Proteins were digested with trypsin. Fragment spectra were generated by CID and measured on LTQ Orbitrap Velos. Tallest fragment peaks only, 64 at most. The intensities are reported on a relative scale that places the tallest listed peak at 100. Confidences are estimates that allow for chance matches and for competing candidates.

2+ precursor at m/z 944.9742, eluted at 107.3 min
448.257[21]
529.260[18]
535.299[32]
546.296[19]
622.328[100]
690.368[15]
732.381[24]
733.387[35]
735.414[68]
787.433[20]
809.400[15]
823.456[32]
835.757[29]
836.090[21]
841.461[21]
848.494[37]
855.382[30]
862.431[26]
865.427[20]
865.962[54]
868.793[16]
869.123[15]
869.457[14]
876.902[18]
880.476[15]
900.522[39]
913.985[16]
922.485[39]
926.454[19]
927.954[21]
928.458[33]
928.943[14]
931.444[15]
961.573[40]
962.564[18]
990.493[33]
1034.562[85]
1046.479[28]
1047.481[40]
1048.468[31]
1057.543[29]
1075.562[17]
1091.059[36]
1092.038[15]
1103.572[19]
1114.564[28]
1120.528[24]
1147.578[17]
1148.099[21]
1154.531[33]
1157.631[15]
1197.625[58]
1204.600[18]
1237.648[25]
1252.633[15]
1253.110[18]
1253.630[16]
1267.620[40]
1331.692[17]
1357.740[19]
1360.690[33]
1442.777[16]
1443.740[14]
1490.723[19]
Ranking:
1) TGLQEYYGEILSNVFR 0.99
Formula: C86H129N21O27; Backbone bonds with an ion: 8 of 15; Specificity: one end was not made by the enzyme
Identified fragments:
529.260	b5
535.299	y4
622.328	y5
735.414	y6
809.400	y13^2
848.494	y7
855.382	b7
1034.562	y9
1154.531	b10
1197.625	y10
1267.620	b11
1360.690	y11